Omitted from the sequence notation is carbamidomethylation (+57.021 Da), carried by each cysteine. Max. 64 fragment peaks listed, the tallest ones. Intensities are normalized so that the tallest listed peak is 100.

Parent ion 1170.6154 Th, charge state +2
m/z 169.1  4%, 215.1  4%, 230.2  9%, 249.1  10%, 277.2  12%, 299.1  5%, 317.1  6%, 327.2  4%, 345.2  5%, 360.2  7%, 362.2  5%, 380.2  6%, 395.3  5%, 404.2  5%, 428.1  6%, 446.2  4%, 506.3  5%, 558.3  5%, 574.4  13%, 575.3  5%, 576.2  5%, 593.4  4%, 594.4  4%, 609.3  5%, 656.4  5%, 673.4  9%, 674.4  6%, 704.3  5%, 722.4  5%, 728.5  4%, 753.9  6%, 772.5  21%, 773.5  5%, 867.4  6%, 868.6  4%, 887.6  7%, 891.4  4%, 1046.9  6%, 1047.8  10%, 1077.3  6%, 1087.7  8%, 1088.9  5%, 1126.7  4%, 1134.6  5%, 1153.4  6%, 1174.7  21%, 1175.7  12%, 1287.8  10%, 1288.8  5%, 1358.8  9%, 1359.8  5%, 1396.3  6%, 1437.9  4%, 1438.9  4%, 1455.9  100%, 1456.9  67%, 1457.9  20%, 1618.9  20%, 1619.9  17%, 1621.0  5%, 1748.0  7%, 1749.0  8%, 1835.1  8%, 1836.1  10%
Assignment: YLTQSEYPALSSIDVVGLQTR (0.99)
PTMs: none
Chemical formula: C104H166N26O35
Mass error: +6.6 ppm
Bond coverage: 14 of 20
Observed mass: 2339.216 Da
Order not shown by the fragments: Y1-L2, T3-Q4, S12-I13, G17-L18, Q19-R21
Interpreted peaks:
| m/z | ion |
|---|---|
| 249.1 | a2+ |
| 277.2 | b2+ |
| 360.2 | b3-H2O+ |
| 404.2 | y3+ |
| 506.3 | b4+ |
| 574.4 | y5+ |
| 576.2 | b5-NH3+ |
| 593.4 | b5+ |
| 656.4 | y6-NH3+ |
| 673.4 | y6+ |
| 704.3 | b6-H2O+ |
| 722.4 | b6+ |
| 728.5 | y14++ |
| 772.5 | y7+ |
| 773.5 | y7+ iso1 |
| 867.4 | b7-H2O+ |
| 887.6 | y8+ |
| 1087.7 | y10+ |
| 1088.9 | y10+ iso1 |
| 1174.7 | y11+ |
| 1175.7 | y11+ iso1 |
| 1287.8 | y12+ |
| 1288.8 | y12+ iso1 |
| 1358.8 | y13+ |
| 1359.8 | y13+ iso1 |
| 1437.9 | y14-H2O+ |
| 1455.9 | y14+ |
| 1456.9 | y14+ iso1 |
| 1618.9 | y15+ |
| 1619.9 | y15+ iso1 |
| 1748.0 | y16+ |
| 1835.1 | y17+ |
| 1836.1 | y17+ iso1 |

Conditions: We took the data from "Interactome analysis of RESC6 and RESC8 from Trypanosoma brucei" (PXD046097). In terms of species, the sample is from Trypanosoma brucei. Sample details: strain: procyclic form 29-13; material: mitochondrial extract; extract: streptavidin pulldown of biotinylated proteins; genotype: RESC8-TurboID, RESC14 RNAi. Cleavage enzyme: trypsin. Instrument: Orbitrap Fusion Lumos (fragmentation by HCD). The fragment scans are low resolution (about ±0.5 m/z).